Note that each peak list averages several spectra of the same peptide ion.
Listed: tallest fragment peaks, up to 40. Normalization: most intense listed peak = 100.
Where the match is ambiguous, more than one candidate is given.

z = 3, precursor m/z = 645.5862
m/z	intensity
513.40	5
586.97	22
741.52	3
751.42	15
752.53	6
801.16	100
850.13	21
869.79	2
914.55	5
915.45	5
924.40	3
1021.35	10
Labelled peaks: 751.42 is y6 | 914.55 is y7 | 586.97 is y9^2 | 850.13 is y13^2 | 1021.35 is b8 | 513.40 is y8-H2O^2 | 801.16 is y13-H3PO4^2 | 869.79 is y14-H3PO4^2 | 752.53 is y6+i
Call: VHDS(ph)EDEEYDEFGRK (very likely)
Modified residues: phosphorylation on S4 | Formula: C78H112N21O35P

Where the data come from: Species sampled: Plasmodium falciparum. Note that fragmentation was by CID. MS2 resolution: low (0.5 m/z tolerance).